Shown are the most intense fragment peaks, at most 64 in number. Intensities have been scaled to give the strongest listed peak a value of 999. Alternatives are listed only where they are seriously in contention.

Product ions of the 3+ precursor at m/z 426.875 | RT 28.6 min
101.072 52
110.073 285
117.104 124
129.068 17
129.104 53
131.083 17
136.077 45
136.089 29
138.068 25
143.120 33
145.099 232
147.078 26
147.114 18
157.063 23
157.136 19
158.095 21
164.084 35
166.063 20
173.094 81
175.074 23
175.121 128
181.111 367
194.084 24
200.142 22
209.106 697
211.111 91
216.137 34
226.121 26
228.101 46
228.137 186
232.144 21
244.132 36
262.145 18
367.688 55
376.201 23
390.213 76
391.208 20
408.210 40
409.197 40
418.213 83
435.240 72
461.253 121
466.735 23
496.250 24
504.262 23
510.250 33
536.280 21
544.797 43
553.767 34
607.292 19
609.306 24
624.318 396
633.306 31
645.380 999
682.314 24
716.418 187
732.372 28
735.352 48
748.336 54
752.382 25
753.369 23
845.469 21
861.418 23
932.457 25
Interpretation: TASSAIDHAYS[Formyl]K
Chance of being right: 75%
Labelled peaks:
101.072 52 ?
110.073 285 Imm-H
117.104 124 ?
129.068 17 ?
129.104 53 y1-18
131.083 17 ?
136.077 45 Imm-Y
136.089 29 ?
138.068 25 ?
143.120 33 ?
145.099 232 a2
147.078 26 ?
147.114 18 y1
157.063 23 ?
157.136 19 ?
158.095 21 ?
164.084 35 ?
166.063 20 ?
173.094 81 b2
175.074 23 ?
175.121 128 ?
181.111 367 ?
194.084 24 ?
200.142 22 ?
209.106 697 ?
211.111 91 ?
216.137 34 ?
226.121 26 ?
228.101 46 ?
228.137 186 ?
232.144 21 ?
244.132 36 y2-18
262.145 18 y2
367.688 55 ?
376.201 23 ?
390.213 76 ?
391.208 20 ?
408.210 40 ?
409.197 40 ?
418.213 83 ?
435.240 72 ?
461.253 121 ?
466.735 23 y8^2
496.250 24 y4
504.262 23 ?
510.250 33 y9^2
536.280 21 ?
544.797 43 ?
553.767 34 y10^2
607.292 19 ?
609.306 24 ?
624.318 396 ?
633.306 31 y5
645.380 999 ?
682.314 24 ?
716.418 187 ?
732.372 28 ?
735.352 48 ?
748.336 54 y6
752.382 25 ?
753.369 23 ?
845.469 21 ?
861.418 23 y7
932.457 25 y8

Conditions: Recorded for this sample: material: bacterial cells; medium: meat simulation medium; time: exponential growth phase. Digestion: trypsin. Acquisition details: instrument Q Exactive HF-X, fragmentation HCD.